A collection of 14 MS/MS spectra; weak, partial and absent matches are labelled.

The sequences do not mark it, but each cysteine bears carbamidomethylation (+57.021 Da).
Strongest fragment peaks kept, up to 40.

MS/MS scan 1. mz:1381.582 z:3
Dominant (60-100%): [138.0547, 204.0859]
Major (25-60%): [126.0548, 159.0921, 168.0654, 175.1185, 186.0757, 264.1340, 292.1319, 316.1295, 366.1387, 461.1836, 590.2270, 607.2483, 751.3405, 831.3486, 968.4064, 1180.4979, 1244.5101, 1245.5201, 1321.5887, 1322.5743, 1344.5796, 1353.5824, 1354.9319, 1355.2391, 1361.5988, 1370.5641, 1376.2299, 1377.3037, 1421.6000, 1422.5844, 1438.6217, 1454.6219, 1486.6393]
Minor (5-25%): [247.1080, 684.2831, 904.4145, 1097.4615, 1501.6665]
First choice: QYWEYQFQHQPSQEECEGSSLSAVFEHFAM(+31.99)M(+15.99)QR
Assignment confidence: toss-up
Peak annotations:
175.1185 → y1 +R
684.2831 → y5
831.3486 → y6 +F
968.4064 → y7 +H
1097.4615 → y8 +E
1244.5101 → y9 +F
1501.6665 → y12 +SAV
751.3405 → y12++
292.1319 → b2 +QY
607.2483 → b4 +WE
1438.6217 → b10
904.4145 → y7-CH4SO
1344.5796 → y23-NH3++
461.1836 → b3-NH3
590.2270 → b4-NH3
1421.6000 → b10-NH3
264.1340 → a2
159.0921 → imm. W
1245.5201 → y9 M+1

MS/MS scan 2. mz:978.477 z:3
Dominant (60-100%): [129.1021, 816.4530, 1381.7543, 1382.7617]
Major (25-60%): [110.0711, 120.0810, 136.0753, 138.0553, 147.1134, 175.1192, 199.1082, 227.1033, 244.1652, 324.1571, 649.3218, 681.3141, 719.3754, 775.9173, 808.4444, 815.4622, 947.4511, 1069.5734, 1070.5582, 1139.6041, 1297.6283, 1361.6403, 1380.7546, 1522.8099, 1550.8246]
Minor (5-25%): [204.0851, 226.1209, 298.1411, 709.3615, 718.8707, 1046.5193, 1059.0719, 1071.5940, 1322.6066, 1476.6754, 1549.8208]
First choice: LPQEYNIETVVVADPAM(+15.99)VSYHGADAAR as its M+1 isotope
Assignment confidence: toss-up
Peak annotations:
175.1192 → y1 +R
947.4511 → y9
1046.5193 → y10 +V
1361.6403 → y13 +PAM(+15.99)
681.3141 → y13++
1476.6754 → y14 +D
1297.6283 → y24++
649.3218 → y13-CH4SO++
110.0711 → imm. H
136.0753 → imm. Y

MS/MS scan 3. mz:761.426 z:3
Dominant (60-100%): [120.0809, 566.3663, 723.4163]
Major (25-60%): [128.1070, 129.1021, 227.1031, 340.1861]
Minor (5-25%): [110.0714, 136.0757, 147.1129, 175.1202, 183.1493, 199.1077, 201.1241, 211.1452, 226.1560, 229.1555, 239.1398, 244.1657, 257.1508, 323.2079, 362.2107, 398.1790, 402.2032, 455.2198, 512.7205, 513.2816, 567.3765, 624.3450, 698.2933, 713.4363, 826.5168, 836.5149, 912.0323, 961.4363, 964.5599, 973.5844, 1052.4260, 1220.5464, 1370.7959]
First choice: (+42.01)-ITYVVHPGPGLAAGALPLSGPPR
Assignment confidence: long shot
Peak annotations:
175.1202 → y1 +R
513.2816 → y5
723.4163 → y7 +PL
362.2107 → y7++
836.5149 → y8 +L
964.5599 → y10 +GA
257.1508 → b2 +(+42.01)-IT
624.3450 → b12++
239.1398 → b2-H2O
402.2032 → b3-H2O
128.1070 → a1
229.1555 → a2
110.0714 → imm. H
136.0757 → imm. Y

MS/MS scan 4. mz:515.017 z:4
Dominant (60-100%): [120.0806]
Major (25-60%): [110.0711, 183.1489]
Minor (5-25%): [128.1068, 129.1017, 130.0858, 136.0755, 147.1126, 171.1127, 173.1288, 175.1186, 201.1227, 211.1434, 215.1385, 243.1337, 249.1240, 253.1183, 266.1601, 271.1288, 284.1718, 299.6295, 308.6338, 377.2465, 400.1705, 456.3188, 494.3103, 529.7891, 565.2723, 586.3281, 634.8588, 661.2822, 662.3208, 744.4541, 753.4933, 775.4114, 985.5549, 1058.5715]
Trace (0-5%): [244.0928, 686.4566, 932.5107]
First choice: (+42.01)-LDENFQPIAQDHLPLHK
Assignment confidence: very likely
Peak annotations:
147.1126 → y1 +K
284.1718 → y2 +H
494.3103 → y4 +PL
744.4541 → y6 +HL
1058.5715 → y9 +AQD
529.7891 → y9++
586.3281 → y10++ +I
634.8588 → y11++ +P
271.1288 → b2 +(+42.01)-LD
400.1705 → b3 +E
661.2822 → b5 +NF
129.1017 → y1-H2O
130.0858 → y1-NH3
266.1601 → y2-H2O
253.1183 → b2-H2O
128.1068 → a1
243.1337 → a2
183.1489 → int(PI-CO)
211.1434 → int(PI)
244.0928 → int(EN)
662.3208 → int(PIAQDH)
110.0711 → imm. H
120.0806 → imm. F

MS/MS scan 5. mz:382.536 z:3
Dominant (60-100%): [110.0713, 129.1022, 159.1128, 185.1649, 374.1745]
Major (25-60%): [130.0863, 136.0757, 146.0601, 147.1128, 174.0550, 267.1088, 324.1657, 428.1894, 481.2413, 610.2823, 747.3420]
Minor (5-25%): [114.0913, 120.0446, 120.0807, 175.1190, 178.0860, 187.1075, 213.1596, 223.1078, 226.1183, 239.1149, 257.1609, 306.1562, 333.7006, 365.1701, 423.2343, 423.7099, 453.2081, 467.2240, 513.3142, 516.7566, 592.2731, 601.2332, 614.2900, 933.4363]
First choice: LVSVHESGW(+3.99)K
Assignment confidence: very likely
Peak annotations:
147.1128 → y1 +K
481.2413 → y4 +SGW(+3.99)
610.2823 → y5 +E
747.3420 → y6 +H
374.1745 → y6++
423.7099 → y7++ +V
933.4363 → y8 +S
467.2240 → y8++
516.7566 → y9++ +V
213.1596 → b2 +LV
129.1022 → y1-H2O
130.0863 → y1-NH3
592.2731 → y5-H2O
365.1701 → y6-H2O++
185.1649 → a2
159.1128 → int(VS-CO)
187.1075 → int(VS)
239.1149 → int(HE-CO)
267.1088 → int(HE)
306.1562 → int(SVH-H2O)
324.1657 → int(SVH)
423.2343 → int(VSVH)
453.2081 → int(SVHE)
110.0713 → imm. H

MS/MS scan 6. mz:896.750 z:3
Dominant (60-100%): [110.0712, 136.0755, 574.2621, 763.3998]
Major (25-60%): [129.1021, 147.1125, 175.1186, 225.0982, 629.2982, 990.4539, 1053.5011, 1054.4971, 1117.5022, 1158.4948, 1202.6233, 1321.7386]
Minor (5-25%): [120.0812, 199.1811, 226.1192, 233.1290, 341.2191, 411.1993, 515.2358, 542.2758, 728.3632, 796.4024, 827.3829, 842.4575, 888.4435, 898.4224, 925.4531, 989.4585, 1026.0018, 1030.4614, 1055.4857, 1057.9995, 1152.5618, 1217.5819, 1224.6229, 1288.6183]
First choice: HSSVYPTQEELEAVQNM(+15.99)VSHTER as its M+1 isotope
Assignment confidence: very likely
Peak annotations:
175.1186 → y1 +R
542.2758 → y4 +HTE
629.2982 → y5 +S
728.3632 → y6 +V
989.4585 → y8 +NM(+15.99)
1117.5022 → y9 +Q
225.0982 → b2 +HS
411.1993 → b4 +SV
574.2621 → b5 +Y
515.2358 → b9++
1158.4948 → b10 +E
925.4531 → y8-CH4SO
1053.5011 → y9-CH4SO
898.4224 → b16-NH3++
110.0712 → imm. H
136.0755 → imm. Y
990.4539 → y8 M+1
1054.4971 → y9-CH4SO M+1

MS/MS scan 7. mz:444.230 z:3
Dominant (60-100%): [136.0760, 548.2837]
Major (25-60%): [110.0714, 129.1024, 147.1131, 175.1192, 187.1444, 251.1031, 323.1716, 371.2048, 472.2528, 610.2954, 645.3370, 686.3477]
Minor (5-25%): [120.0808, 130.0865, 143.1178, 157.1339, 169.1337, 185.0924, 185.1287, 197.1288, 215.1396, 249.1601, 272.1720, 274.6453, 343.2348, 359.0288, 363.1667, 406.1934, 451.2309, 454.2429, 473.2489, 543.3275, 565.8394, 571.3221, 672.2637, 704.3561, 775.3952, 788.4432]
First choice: RVDTVDPP(+15.99)YPR
Assignment confidence: toss-up
Other candidates: RVDTVDPPYP(+15.99)R - long shot
The doubt is over which residue is modified.
Peak annotations (top candidate):
175.1192 → y1 +R
272.1720 → y2 +P
548.2837 → y4 +P(+15.99)Y
274.6453 → y4++
645.3370 → y5 +P
323.1716 → y5++
371.2048 → b3 +RVD
472.2528 → b4 +T
571.3221 → b5 +V
686.3477 → b6 +D
120.0808 → b2-NH3++
454.2429 → b4-H2O
543.3275 → a5
136.0760 → imm. Y

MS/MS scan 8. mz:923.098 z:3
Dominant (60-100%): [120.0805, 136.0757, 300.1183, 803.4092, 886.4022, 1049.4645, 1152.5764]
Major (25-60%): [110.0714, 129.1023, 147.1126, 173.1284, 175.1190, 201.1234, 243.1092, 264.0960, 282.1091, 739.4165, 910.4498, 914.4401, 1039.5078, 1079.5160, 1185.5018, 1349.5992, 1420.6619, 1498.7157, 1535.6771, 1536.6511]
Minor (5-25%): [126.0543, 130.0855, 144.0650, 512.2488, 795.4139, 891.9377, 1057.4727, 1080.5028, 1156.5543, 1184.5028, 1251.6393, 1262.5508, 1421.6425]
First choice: (+42.01)-EQINQLTSYIDASNVYGSTEHEAR
Assignment confidence: long shot
Peak annotations:
175.1190 → y1 +R
512.2488 → y4 +HEA
886.4022 → y8
1049.4645 → y9 +Y
1262.5508 → y11 +NV
1349.5992 → y12 +S
1420.6619 → y13 +A
1535.6771 → y14 +D
300.1183 → b2 +(+42.01)-EQ
282.1091 → b2-H2O
144.0650 → a1
110.0714 → imm. H
136.0757 → imm. Y

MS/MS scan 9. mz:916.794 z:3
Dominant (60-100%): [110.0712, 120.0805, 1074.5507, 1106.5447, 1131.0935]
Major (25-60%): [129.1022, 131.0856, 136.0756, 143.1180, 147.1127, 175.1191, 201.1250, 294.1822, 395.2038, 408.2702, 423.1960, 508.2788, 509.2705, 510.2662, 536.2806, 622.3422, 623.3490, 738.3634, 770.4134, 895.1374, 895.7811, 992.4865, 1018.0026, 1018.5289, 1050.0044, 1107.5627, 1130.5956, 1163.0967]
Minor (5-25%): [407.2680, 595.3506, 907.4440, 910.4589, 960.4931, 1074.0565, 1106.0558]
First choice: GLDHLLDEN(+0.98)RVPDLAQM(+15.99)YQLFSR as its M+1 isotope
Assignment confidence: long shot
Peak annotations:
175.1191 → y1 +R
992.4865 → y16++
1050.0044 → y17++ +D
1106.5447 → y18++ +L
1163.0967 → y19++ +L
423.1960 → b4
536.2806 → b5 +L
738.3634 → b13++
960.4931 → y16-CH4SO++
1018.0026 → y17-CH4SO++
1074.5507 → y18-CH4SO++
1131.0935 → y19-CH4SO++
143.1180 → a2
395.2038 → a4
910.4589 → precursor-H2O+++
110.0712 → imm. H
120.0805 → imm. F
136.0756 → imm. Y

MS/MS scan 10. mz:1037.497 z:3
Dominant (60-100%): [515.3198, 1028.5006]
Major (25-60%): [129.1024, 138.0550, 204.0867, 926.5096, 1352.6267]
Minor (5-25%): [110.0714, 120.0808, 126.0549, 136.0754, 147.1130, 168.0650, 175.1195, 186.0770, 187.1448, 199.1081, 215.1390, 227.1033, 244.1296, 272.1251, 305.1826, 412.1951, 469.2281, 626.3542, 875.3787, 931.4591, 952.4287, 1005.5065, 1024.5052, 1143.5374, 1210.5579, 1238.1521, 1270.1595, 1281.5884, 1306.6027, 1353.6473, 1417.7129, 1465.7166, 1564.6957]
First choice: TICIDGGHAVDAAAIQDEAM(+15.99)QPWQPLGTK as its M+1 isotope
Assignment confidence: very likely
Peak annotations:
147.1130 → y1 +K
305.1826 → y3 +GT
515.3198 → y5 +PL
926.5096 → y8 +PWQ
215.1390 → b2 +TI
1210.5579 → b12
1281.5884 → b13 +A
1352.6267 → b14 +A
1465.7166 → b15 +I
129.1024 → y1-H2O
626.3542 → y6-NH3
187.1448 → a2
110.0714 → imm. H

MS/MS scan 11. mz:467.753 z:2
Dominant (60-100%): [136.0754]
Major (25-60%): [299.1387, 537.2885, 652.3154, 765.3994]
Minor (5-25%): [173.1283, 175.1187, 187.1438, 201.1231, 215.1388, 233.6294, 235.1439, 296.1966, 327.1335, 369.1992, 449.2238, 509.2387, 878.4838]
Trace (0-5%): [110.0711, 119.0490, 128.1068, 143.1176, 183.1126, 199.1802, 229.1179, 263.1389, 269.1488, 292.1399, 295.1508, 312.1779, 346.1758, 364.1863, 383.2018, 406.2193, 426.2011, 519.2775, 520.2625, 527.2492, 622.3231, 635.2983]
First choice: unidentified

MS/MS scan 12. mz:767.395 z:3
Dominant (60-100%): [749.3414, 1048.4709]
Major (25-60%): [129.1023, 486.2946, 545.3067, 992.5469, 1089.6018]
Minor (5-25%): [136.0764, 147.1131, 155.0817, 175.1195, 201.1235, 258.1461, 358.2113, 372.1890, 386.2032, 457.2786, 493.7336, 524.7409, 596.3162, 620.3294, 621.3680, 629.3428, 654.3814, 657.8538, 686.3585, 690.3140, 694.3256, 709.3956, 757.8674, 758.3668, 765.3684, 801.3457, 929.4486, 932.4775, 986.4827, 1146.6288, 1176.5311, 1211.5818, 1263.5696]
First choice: GDRGQTGEKGPAGPP(+15.99)GLLGPP(+15.99)GPR
Assignment confidence: long shot
Peak annotations:
175.1195 → y1 +R
596.3162 → y6
709.3956 → y7 +L
992.5469 → y10 +P(+15.99)GL
1089.6018 → y11 +P
545.3067 → y11++
1146.6288 → y12 +G
657.8538 → y14++ +PA
801.3457 → b8
929.4486 → b9 +K
986.4827 → b10 +G
493.7336 → b10++
1211.5818 → b13 +PAG
372.1890 → int(GEKG)

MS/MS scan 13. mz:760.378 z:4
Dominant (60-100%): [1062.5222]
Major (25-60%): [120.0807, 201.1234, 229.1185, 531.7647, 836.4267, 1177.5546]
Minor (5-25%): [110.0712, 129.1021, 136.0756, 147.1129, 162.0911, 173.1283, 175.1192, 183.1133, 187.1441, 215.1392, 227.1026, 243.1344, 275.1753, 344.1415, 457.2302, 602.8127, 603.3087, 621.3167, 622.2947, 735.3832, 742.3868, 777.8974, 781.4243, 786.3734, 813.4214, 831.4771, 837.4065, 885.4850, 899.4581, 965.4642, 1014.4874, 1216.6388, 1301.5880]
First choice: VTLEVIDTEHLEELLHKDDDGDGSKTK as its M+2 isotope
Assignment confidence: toss-up
Peak annotations:
147.1129 → y1 +K
201.1234 → b2 +VT
129.1021 → y1-H2O
183.1133 → b2-H2O
173.1283 → a2
110.0712 → imm. H

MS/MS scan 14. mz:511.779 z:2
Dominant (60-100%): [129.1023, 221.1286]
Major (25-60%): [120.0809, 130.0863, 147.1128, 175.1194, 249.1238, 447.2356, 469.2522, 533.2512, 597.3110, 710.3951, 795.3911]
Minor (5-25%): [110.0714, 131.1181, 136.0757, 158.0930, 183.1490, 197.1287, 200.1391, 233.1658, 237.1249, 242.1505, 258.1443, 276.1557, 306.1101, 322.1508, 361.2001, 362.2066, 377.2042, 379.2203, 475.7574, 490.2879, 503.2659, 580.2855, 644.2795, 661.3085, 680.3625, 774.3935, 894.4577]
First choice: KVDW(+3.99)LTEK
Assignment confidence: very likely
Peak annotations:
147.1128 → y1 +K
276.1557 → y2 +E
377.2042 → y3 +T
490.2879 → y4 +L
680.3625 → y5 +W(+3.99)
795.3911 → y6 +D
894.4577 → y7 +V
129.1023 → y1-H2O
130.0863 → y1-NH3
258.1443 → y2-H2O
503.2659 → precursor-NH3++

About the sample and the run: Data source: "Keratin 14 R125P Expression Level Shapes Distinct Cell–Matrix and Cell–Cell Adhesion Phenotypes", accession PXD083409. Taxonomy: Homo sapiens. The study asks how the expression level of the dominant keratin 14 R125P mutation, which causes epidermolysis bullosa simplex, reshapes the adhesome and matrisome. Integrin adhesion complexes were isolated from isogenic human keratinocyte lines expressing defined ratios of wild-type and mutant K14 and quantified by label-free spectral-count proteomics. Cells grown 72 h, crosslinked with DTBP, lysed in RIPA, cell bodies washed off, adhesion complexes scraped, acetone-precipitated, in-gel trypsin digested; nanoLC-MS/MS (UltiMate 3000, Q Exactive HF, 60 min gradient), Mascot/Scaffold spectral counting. Conditions of this sample: material: integrin adhesion complexes from keratinocytes; time: 72 h culture; extract: DTBP-crosslinked integrin adhesion complex isolation, in-gel trypsin digestion. The protease used was trypsin. Instrument for these spectra: Q Exactive HF.